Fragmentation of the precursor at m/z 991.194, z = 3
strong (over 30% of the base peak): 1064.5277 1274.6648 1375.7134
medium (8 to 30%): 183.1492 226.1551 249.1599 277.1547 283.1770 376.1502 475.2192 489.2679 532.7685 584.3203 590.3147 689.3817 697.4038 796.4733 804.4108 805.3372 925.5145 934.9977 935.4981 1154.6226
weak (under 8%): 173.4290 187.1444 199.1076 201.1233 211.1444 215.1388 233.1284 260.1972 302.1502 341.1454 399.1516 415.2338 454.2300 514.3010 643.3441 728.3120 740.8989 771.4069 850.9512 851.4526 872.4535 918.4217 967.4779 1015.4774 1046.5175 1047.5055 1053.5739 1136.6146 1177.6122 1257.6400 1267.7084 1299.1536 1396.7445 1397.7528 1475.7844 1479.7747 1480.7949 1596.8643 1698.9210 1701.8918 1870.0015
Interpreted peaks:
* 260.1972 = y2 +LK
* 489.2679 = y4 +ND
* 590.3147 = y5 +T
* 689.3817 = y6 +V
* 804.4108 = y7 +D
* 967.4779 = y8 +Y
* 1064.5277 = y9 +P
* 532.7685 = y9 2+
* 1177.6122 = y10 +I
* 1274.6648 = y11 +P
* 1375.7134 = y12 +T
* 226.1551 = b2 +PK
* 925.5145 = b9
* 1053.5739 = b10 +Q
* 1154.6226 = b11 +T
* 1267.7084 = b12 +I
* 1396.7445 = b13 +E
* 1596.8643 = b15 +TV
* 1046.5175 = y9-H2O
* 1047.5055 = y9-NH3
* 1257.6400 = y11-NH3
* 1136.6146 = b11-H2O
* 1479.7747 = b14-H2O
* 183.1492 = int(PI-CO)
* 187.1444 = int(TI-CO)
* 199.1076 = int(TP)
* 201.1233 = int(TV)
* 211.1444 = int(PI)
* 215.1388 = int(TI)
* 283.1770 = int(KPG)
* 302.1502 = int(PGF)
* 376.1502 = int(PYD)
* 415.2338 = int(PGFL)
* 475.2192 = int(PYDV)
* 514.3010 = int(PGFLV)
* 643.3441 = int(PGFLVE)
* 1397.7528 = b13 isotope
First choice: PKPGFLVEGQTIETVTPIPYDVTNDLK (confidence 98%)
Elemental formula: C136H215N31O43
Monoisotopic mass: 2970.5590 Da
Intensity explained: 70%
Backbone bonds with an ion: 16 of 26
Precursor neutral mass: 2970.560 Da
Order not fixed by the main ion series: P1-K2, P3-G9, T14-V15, N24-D25, L26-K27

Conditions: Enzyme: trypsin. Setup: Orbitrap Fusion, HCD.